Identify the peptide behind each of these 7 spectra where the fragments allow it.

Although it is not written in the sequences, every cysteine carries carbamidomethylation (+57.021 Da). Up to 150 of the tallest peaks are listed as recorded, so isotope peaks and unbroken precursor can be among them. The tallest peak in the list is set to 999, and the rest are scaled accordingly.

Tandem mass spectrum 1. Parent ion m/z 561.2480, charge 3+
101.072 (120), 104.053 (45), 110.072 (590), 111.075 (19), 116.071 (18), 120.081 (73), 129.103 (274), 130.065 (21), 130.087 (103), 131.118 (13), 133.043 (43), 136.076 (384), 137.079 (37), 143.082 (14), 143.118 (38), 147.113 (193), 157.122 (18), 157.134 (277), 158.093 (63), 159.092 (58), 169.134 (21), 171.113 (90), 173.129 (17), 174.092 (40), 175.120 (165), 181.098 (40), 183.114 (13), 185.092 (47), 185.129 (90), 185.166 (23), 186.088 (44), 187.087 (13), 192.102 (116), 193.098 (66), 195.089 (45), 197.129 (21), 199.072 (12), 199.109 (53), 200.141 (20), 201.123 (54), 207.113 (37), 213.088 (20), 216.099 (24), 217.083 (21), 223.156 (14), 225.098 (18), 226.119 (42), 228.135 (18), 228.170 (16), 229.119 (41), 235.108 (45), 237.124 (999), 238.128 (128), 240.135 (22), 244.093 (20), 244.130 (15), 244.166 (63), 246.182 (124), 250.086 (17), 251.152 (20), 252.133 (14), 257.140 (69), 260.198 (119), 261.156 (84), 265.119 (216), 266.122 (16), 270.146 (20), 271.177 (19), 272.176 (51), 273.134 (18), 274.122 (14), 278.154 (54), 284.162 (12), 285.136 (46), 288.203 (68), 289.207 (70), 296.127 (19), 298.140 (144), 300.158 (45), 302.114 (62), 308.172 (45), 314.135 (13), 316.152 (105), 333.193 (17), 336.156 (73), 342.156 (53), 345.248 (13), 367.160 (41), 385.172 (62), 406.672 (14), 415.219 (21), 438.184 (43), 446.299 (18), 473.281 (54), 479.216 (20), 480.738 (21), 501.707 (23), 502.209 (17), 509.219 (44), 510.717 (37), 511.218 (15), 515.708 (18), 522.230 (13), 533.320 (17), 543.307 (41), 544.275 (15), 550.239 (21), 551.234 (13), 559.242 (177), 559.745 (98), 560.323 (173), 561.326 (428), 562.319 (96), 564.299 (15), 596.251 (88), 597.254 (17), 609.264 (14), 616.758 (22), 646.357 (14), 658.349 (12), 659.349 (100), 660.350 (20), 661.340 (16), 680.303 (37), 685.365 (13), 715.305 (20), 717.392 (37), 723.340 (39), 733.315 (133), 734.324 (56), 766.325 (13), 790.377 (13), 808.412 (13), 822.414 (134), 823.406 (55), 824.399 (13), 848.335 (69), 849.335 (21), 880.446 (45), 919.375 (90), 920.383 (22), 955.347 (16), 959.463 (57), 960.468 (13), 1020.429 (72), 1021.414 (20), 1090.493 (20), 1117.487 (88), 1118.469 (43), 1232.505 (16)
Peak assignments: 147.113 [y(1)]; 278.154 [y(2)]; 438.184 [y(3)]; 509.219 [y(4)]; 596.251 [y(5)]; 733.315 [y(6)]; 367.160 [y(6)^2]; 848.335 [y(7)]; 919.375 [y(8)]; 1020.429 [y(9)]; 510.717 [y(9)^2]; 1117.487 [y(10)]; 559.242 [y(10)^2]; 1232.505 [y(11)]; 616.758 [y(11)^2]; 265.119 [b(2)]; 336.156 [b(3)]; 129.103 [y(1)-H2O]; 130.087 [y(1)-NH3]; 715.305 [y(6)-H2O]; 501.707 [y(9)-H2O^2]; 550.239 [y(10)-H2O^2]; 237.124 [a(2)]; 157.134 [int(AI-CO)]; 171.113 [int(PT-CO)]; 181.098 [int(PT-H2O)]; 185.092 [int(DP-CO)]; 185.129 [int(AI)]; 199.109 [int(PT)]; 201.123 [int(ID-CO)]; 207.113 [int(YA-CO)]; 213.088 [int(DP)]; 225.098 [int(HS)]; 229.119 [int(ID)]; 235.108 [int(YA)]; 252.133 [int(PTA-H2O)]; 270.146 [int(PTA)]; 296.127 [int(DPT-H2O)]; 300.158 [int(AID)]; 314.135 [int(DPT)]; 385.172 [int(DPTA)]; 522.230 [int(PTADH)]; 609.264 [int(PTADHS)]; 104.053 [immonium M]; 110.072 [immonium H]; 133.043 [immonium C(cam)]; 136.076 [immonium Y]; 111.075 [immonium H 13C]; 137.079 [immonium Y 13C]; 238.128 [a(2) 13C]; 266.122 [b(2) 13C]; 502.209 [y(9)-H2O^2 13C]; 511.218 [y(9)^2 13C]; 559.745 [y(10)^2 13C]; 597.254 [y(5) 13C]; 734.324 [y(6) 13C]; 849.335 [y(7) 13C]; 920.383 [y(8) 13C]
Candidate sequences:
- TYAIDPTADHSACMK isolated at M+1: 99%
Modifications: only the fixed ones | Monoisotopic mass: 1679.7283 Da | Observed mass: 1680.722 Da (M+1 peak)

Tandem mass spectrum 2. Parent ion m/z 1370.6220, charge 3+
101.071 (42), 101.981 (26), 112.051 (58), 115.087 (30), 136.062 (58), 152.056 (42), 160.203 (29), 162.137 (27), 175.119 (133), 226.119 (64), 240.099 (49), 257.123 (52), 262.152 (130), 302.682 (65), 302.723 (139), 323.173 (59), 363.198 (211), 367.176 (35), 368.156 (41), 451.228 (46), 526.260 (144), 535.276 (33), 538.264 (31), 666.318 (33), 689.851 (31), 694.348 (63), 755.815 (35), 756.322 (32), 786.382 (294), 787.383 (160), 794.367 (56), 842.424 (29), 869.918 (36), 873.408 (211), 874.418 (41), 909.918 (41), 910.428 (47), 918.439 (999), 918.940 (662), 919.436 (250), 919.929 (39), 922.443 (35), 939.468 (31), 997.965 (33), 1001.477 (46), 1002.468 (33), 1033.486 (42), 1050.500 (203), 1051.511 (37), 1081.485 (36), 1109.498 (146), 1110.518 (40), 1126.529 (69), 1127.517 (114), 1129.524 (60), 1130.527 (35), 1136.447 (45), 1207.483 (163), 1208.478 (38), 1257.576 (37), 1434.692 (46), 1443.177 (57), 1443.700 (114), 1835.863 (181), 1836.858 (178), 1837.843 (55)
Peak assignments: 175.119 [y(1)]; 262.152 [y(2)]; 363.198 [y(3)]; 526.260 [y(4)]; 786.382 [y(6)]; 873.408 [y(7)]; 1001.477 [y(8)]; 1129.524 [y(9)]; 1257.576 [y(10)]; 869.918 [y(14)^2]; 1835.863 [y(15)]; 918.439 [y(15)^2]; 1110.518 [y(18)^2]; 1443.177 [y(24)^2]; 909.918 [y(15)-NH3^2]; 1434.692 [y(24)-NH3^2]; 1136.447 [b(9)-NH3]; 1126.529 [b(10)-H3PO4]; 1207.483 [b(10)-NH3]; 101.071 [a(1)]; 226.119 [int(PQ)]; 257.123 [int(QQ)]; 323.173 [int(PPQ)]; 451.228 [int(QQPP)]; 538.264 [int(PPQSQ)]; 666.318 [int(PPQSQQ)]; 787.383 [y(6) 13C]; 874.418 [y(7) 13C]; 910.428 [y(15)-NH3^2 13C]; 918.940 [y(15)^2 13C]; 919.436 [y(15)^2 13C2]; 1130.527 [y(9) 13C]; 1208.478 [b(10)-NH3 13C]; 1836.858 [y(15) 13C]
Candidate sequences:
- QS[+79.9663]PTRPNEYAPPQSQQQQQPPQQQQQQSPYYTSR isolated at M+1: 70%
- QSPT[+79.9663]RPNEYAPPQSQQQQQPPQQQQQQSPYYTSR isolated at M+1: 10%
Observed mass: 4108.844 Da (M+1 peak)

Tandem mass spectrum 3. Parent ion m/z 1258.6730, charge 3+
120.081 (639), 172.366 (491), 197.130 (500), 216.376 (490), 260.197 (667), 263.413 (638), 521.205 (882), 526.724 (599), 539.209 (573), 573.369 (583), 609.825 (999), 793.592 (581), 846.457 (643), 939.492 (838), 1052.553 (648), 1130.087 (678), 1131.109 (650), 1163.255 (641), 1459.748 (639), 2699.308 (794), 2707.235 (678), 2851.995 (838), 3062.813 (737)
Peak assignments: 260.197 [y(2)]; 846.457 [y(8)]; 1130.087 [y(21)^2]; 939.492 [b(10)]; 120.081 [immonium F]
Candidate sequences:
- TATAHAATTLLTTLFPPYSQTNQLIASLSAELDALK isolated at M+1: 60%
Observed mass: 3772.997 Da (M+1 peak)

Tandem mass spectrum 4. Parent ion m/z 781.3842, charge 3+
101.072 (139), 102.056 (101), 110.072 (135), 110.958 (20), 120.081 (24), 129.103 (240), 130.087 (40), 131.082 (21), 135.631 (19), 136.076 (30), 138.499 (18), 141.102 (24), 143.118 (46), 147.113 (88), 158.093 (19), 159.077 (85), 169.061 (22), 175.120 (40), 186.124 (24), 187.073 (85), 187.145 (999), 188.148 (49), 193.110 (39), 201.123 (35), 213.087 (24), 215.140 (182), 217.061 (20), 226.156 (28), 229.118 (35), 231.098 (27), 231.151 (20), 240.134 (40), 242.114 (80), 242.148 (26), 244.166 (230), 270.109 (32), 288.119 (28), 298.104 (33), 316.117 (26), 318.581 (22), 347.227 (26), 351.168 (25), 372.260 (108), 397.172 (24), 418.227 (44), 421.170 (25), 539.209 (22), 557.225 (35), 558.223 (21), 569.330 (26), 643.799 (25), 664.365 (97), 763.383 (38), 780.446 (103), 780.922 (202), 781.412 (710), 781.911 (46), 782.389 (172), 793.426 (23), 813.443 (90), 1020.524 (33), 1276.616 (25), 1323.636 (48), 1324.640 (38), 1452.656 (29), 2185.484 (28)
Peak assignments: 147.113 [y(1)]; 244.166 [y(2)]; 372.260 [y(3)]; 664.365 [y(5)]; 1020.524 [y(8)]; 1323.636 [y(11)]; 1452.656 [y(12)]; 215.140 [b(2)]; 129.103 [y(1)-H2O]; 130.087 [y(1)-NH3]; 226.156 [y(2)-H2O]; 242.148 [y(4)-H2O^2]; 187.145 [a(2)]; 131.082 [int(TG-CO)]; 159.077 [int(TG)]; 169.061 [int(EG-H2O)]; 187.073 [int(EG)]; 201.123 [int(EV-CO)]; 213.087 [int(TE-H2O)]; 229.118 [int(EV)]; 231.098 [int(TE)]; 270.109 [int(GTE-H2O)]; 288.119 [int(GTE)]; 421.170 [int(QYE)]; 101.072 [immonium Q]; 102.056 [immonium E]; 136.076 [immonium Y]; 188.148 [a(2) 13C]; 1324.640 [y(11) 13C]
Candidate sequences:
- TLTGTEGEVESSEDIQYEKPK isolated at M+2: 90%
Modifications: none | Monoisotopic mass: 2339.1016 Da | Observed mass: 2341.131 Da (M+2 peak)

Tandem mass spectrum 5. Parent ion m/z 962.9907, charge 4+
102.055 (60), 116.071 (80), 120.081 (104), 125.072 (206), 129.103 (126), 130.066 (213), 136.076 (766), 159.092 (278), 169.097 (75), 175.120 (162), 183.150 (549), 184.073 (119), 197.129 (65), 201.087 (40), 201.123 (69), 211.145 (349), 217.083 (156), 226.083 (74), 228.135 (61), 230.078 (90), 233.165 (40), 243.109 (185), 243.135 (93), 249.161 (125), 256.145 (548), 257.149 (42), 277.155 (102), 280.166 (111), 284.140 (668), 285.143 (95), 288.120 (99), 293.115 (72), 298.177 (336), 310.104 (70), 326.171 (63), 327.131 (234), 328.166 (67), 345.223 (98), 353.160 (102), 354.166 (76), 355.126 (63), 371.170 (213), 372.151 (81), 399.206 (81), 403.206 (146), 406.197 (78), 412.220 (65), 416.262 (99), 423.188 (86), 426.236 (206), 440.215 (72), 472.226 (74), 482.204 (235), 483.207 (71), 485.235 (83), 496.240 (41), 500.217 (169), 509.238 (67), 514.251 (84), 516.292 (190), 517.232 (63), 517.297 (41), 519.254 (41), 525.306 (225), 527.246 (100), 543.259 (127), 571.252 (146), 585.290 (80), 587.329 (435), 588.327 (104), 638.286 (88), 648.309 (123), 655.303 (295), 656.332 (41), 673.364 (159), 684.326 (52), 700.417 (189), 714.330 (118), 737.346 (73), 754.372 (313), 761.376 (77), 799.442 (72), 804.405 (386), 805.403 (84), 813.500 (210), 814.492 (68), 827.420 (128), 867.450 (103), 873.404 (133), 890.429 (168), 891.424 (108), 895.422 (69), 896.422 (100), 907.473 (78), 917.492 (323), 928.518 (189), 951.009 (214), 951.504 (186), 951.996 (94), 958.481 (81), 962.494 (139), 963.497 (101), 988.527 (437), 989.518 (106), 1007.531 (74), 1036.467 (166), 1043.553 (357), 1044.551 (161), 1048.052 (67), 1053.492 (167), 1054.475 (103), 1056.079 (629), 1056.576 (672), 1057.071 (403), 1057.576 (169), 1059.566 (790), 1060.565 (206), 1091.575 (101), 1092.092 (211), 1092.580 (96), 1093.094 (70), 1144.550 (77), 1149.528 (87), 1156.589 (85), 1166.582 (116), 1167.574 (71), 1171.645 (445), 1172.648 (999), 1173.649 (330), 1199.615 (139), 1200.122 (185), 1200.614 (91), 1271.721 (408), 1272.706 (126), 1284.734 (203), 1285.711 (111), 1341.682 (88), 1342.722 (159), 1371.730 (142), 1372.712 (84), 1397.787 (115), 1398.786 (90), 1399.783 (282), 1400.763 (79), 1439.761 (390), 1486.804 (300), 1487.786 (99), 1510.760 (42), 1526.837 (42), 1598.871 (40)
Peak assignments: 175.120 [y(1)]; 403.206 [y(3)]; 516.292 [y(4)]; 587.329 [y(5)]; 700.417 [y(6)]; 813.500 [y(7)]; 928.518 [y(8)]; 1043.553 [y(9)]; 1171.645 [y(10)]; 1284.734 [y(11)]; 1526.837 [y(13)]; 799.442 [y(14)^2]; 907.473 [y(16)^2]; 951.009 [y(17)^2]; 1007.531 [y(18)^2]; 1056.079 [y(19)^2]; 1091.575 [y(20)^2]; 1199.615 [y(22)^2]; 277.155 [b(2)]; 519.254 [b(4)]; 648.309 [b(5)]; 761.376 [b(6)]; 890.429 [b(7)]; 1053.492 [b(8)]; 1166.582 [b(9)]; 873.404 [b(7)-NH3]; 1036.467 [b(8)-NH3]; 1149.528 [b(9)-NH3]; 249.161 [a(2)]; 962.494 [prec^4]; 280.166 [int(PIS-H2O)]; 288.120 [int(SEA)]; 298.177 [int(PIS)]; 353.160 [int(PWS-H2O)]; 371.170 [int(PWS)]; 372.151 [int(NQE)]; 406.197 [int(LEY)]; 485.235 [int(LNQE)]; 500.217 [int(PWSE)]; 514.251 [int(PISSE)]; 571.252 [int(PWSEA)]; 585.290 [int(PISSEA)]; 102.055 [immonium E]; 136.076 [immonium Y]; 159.092 [immonium W]; 517.297 [y(4) 13C]; 588.327 [y(5) 13C]; 951.504 [y(17)^2 13C]; 1044.551 [y(9) 13C]; 1056.576 [y(19)^2 13C]; 1057.071 [y(19)^2 13C2]; 1057.576 [y(19)^2 13C3]; 1172.648 [y(10) 13C]; 1173.649 [y(10) 13C2]; 1200.122 [y(22)^2 13C]; 1200.614 [y(22)^2 13C2]
Candidate sequences:
- YLNQELEYLPWSEAPISSEAELIKDDLIALNNR isolated at M+2: 99%
Modifications: none | Monoisotopic mass: 3845.9364 Da | Observed mass: 3847.934 Da (M+2 peak)

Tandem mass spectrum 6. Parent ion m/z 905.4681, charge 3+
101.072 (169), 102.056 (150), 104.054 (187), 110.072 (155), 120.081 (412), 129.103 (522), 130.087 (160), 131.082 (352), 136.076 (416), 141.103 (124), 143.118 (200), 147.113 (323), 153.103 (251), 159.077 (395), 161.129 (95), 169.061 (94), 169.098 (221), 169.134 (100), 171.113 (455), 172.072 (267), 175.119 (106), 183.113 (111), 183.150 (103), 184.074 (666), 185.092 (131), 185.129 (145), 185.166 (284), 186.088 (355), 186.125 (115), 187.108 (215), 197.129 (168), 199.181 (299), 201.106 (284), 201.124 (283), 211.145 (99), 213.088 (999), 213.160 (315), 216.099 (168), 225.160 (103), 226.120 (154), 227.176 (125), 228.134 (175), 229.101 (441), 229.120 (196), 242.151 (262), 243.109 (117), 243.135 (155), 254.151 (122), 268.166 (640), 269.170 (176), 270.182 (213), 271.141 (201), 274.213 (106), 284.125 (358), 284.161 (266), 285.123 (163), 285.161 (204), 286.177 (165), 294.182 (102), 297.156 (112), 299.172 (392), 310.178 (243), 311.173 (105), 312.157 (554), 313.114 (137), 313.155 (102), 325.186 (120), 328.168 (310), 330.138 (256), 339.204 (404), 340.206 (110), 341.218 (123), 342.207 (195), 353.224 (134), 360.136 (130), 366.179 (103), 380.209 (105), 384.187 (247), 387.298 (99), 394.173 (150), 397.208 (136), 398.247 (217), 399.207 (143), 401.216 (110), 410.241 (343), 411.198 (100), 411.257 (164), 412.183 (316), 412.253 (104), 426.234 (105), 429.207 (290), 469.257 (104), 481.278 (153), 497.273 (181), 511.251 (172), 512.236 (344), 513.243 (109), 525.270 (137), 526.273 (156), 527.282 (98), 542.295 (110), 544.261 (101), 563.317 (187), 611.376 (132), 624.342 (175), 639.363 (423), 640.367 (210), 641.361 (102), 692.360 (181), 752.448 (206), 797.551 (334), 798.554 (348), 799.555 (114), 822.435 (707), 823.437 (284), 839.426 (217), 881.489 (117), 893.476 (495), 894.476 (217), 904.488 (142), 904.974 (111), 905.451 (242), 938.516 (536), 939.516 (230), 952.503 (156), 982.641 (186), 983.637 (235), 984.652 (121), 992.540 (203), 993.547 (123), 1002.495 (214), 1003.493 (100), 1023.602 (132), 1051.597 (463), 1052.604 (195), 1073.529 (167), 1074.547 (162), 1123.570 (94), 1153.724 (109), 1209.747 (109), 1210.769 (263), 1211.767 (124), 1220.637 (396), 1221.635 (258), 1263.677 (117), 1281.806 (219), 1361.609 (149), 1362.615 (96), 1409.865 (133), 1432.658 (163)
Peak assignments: 147.113 [y(1)]; 310.178 [y(2)]; 397.208 [y(3)]; 511.251 [y(4)]; 624.342 [y(5)]; 822.435 [y(7)]; 893.476 [y(8)]; 992.540 [y(9)]; 1123.570 [y(10)]; 1220.637 [y(11)]; 469.257 [b(4)]; 526.273 [b(5)]; 639.363 [b(6)]; 752.448 [b(7)]; 881.489 [b(8)]; 938.516 [b(9)]; 1051.597 [b(10)]; 1263.677 [b(12)]; 129.103 [y(1)-H2O]; 130.087 [y(1)-NH3]; 380.209 [b(3)-H2O]; 1023.602 [a(10)]; 242.151 [int(LAG)]; 268.166 [int(GLP)]; 312.157 [int(PDV)]; 328.168 [int(VMP)]; 399.207 [int(PMVA)]; 426.234 [int(PTIN)]; 102.056 [immonium E]; 104.054 [immonium M]; 110.072 [immonium H]; 120.081 [immonium F]; 136.076 [immonium Y]; 269.170 [int(GLP) 13C]; 640.367 [b(6) 13C]; 823.437 [y(7) 13C]; 894.476 [y(8) 13C]; 939.516 [b(9) 13C]; 993.547 [y(9) 13C]; 1052.604 [b(10) 13C]; 1221.635 [y(11) 13C]
Candidate sequences:
- HFLAGILEGLPDVMPMVAPTINSYK isolated at M+1: 99%
Modifications: none | Monoisotopic mass: 2712.4019 Da | Observed mass: 2713.382 Da (M+1 peak)

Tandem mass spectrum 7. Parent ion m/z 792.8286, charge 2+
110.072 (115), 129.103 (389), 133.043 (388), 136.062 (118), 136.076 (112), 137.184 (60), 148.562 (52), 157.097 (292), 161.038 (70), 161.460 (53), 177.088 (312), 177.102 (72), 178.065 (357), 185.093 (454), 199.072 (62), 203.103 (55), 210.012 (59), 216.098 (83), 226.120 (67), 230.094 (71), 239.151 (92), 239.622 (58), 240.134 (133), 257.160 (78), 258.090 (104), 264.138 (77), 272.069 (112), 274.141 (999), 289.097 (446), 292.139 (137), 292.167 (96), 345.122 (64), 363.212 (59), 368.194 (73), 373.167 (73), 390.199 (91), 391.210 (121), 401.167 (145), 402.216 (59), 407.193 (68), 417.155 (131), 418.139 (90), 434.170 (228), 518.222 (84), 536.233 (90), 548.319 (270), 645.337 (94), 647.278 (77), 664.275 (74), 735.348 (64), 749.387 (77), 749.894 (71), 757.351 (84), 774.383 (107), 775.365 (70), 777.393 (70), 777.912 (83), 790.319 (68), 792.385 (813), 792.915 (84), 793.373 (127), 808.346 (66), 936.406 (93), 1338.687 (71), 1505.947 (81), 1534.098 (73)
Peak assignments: 177.088 [y(2)]; 274.141 [y(3)]; 434.170 [y(4)]; 289.097 [b(2)]; 418.139 [b(3)]; 808.346 [b(7)]; 936.406 [b(8)]; 272.069 [b(2)-NH3]; 133.043 [a(1)]; 292.139 [int(PGH)]; 345.122 [int(CPS)]; 391.210 [int(PGHV)]; 110.072 [immonium H]
Candidate sequences:
- CQQ[+0.9840]PGHVQSQCPSA: 55%
- CQQPGHVQ[+0.9840]SQCPSA: 20%
Observed mass: 1583.643 Da

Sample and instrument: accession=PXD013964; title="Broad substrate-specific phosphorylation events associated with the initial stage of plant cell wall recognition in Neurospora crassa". The sample comes from Neurospora crassa. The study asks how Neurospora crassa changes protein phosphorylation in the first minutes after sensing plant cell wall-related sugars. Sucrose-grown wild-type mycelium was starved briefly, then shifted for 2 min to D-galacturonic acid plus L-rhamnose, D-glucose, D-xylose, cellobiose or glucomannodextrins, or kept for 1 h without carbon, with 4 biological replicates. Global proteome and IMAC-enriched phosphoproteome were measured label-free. Digestion protease: trypsin. Which instrument? Q Exactive.